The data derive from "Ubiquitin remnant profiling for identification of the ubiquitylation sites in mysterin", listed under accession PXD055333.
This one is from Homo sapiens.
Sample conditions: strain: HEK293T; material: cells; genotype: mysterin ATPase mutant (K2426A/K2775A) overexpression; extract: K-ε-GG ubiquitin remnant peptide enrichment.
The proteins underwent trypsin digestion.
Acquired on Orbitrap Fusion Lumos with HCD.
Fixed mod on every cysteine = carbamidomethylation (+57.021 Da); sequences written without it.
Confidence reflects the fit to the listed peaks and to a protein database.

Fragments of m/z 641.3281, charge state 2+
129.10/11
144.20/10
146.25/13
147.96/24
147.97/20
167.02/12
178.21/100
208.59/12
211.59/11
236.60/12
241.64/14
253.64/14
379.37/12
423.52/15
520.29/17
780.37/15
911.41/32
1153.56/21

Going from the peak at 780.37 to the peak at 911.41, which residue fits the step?
The residue matching the gap of 131.04 is methionine (M), residue mass 131.04.

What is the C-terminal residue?
Arginine, symbol R.

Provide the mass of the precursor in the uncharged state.
Computed: 1280.642 Da. Method: (m/z − 1.00728) × 2.

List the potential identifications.
KK(gg)MMEIMTR 98%

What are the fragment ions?
mz,ion
520.29,y4
780.37,y6 +ME
911.41,y7 +M
1153.56,y8 +K(gg)